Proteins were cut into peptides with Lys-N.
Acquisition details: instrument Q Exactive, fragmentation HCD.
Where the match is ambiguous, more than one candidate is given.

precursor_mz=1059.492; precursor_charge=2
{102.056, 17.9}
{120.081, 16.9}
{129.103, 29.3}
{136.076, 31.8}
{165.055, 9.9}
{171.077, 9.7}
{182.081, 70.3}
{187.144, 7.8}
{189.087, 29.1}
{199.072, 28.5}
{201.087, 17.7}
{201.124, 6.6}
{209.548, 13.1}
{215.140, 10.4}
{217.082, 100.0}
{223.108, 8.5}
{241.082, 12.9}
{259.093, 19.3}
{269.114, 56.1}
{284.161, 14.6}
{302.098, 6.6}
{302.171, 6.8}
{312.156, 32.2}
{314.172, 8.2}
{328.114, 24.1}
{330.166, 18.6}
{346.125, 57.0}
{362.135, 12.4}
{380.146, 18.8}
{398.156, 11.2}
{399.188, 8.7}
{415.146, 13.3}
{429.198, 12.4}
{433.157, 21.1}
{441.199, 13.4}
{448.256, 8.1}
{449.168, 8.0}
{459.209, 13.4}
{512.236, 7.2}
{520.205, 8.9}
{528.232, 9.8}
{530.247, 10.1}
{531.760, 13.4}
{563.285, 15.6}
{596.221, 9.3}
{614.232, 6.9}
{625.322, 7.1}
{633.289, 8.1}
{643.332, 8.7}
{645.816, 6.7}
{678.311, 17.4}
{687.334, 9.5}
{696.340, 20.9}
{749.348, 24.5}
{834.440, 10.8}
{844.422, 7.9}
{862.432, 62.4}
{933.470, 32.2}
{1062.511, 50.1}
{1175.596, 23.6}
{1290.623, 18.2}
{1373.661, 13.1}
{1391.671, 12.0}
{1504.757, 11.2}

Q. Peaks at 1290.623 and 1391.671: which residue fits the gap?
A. The gap comes to 101.048. The residue that fits is threonine (T), residue mass 101.048.

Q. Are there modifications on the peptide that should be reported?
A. The answer is no.

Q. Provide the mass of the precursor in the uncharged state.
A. 2116.969 Da, where the mass equals 2 times (m/z − 1.00728).

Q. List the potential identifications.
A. KTAFDDAIAELDTLSEESY
Confidence: high

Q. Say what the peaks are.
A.
y1: 182.081
y2: 269.114
y3: 398.156
y5: 614.232
b4: 448.256
b5: 563.285
b6: 678.311
b7: 749.348
b8: 862.432
b9: 933.470
b10: 1062.511
b10^2: 531.760
b11: 1175.596
b12: 1290.623
b12^2: 645.816
b13: 1391.671
b13^2: 696.340
b14: 1504.757
y3-18: 380.146
y5-18: 596.221
b3-17: 284.161
b8-18: 844.422
b13-18: 1373.661
b13-18^2: 687.334
a8: 834.440
internal TL-28: 187.144
internal DT-28: 189.087
internal DT-18: 199.072
internal AE: 201.087
internal LS: 201.124
internal TL: 215.140
internal DT: 217.082
internal EE-18: 241.082
internal EE: 259.093
internal DDA: 302.098
internal TLS: 302.171
internal LDT-18: 312.156
internal IAE: 314.172
internal SEE-18: 328.114
internal LDT: 330.166
internal SEE: 346.125
internal AELD: 429.198
internal SEES: 433.157
internal AFDD: 449.168
internal ELDT: 459.209
imm(E): 102.056
imm(F): 120.081
imm(Y): 136.076